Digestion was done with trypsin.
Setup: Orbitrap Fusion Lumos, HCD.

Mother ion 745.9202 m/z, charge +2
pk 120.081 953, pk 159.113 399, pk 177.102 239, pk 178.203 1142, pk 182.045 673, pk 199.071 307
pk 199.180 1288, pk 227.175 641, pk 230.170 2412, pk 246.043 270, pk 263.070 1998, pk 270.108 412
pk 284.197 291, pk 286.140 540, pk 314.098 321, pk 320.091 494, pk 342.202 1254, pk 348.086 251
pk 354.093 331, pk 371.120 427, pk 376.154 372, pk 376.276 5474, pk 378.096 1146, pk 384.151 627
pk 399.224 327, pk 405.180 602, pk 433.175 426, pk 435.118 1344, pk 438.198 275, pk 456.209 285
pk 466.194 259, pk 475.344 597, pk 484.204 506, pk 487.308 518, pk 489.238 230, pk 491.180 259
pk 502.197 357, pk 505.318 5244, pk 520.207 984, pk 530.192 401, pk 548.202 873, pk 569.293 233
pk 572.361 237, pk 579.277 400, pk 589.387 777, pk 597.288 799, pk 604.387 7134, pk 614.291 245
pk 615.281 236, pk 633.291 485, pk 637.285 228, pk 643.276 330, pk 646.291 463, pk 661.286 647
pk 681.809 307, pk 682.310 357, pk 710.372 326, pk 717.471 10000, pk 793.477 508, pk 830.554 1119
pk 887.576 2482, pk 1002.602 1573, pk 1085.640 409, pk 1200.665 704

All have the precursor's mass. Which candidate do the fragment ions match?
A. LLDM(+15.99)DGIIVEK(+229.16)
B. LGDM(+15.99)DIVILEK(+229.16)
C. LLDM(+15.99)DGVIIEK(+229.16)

It's A: LLDM(+15.99)DGIIVEK(+229.16).

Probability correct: 0.99
Ion assignments: 199.180 a2 | 227.175 b2 | 230.170 cleaved tag | 263.070 int(DM(+15.99)) | 284.197 int(GII) | 286.140 int(DGI) | 320.091 int(M(+15.99)DG) | 342.202 b3 | 376.154 int(LDM(+15.99)) | 376.276 y1 | 378.096 int(DM(+15.99)D) | 399.224 int(DGII) | 433.175 int(M(+15.99)DGI) | 435.118 int(DM(+15.99)DG) | 487.308 y2-H2O | 489.238 b4 | 491.180 int(LDM(+15.99)D) | 505.318 y2 | 597.288 b6-CH4SO | 604.387 y3 | 633.291 a6 | 643.276 b6-H2O | 661.286 b6 | 710.372 b7-CH4SO | 717.471 y4 | 830.554 y5 | 887.576 y6 | 1002.602 y7 | 1085.640 y8-CH4SO | 1200.665 y9-CH4SO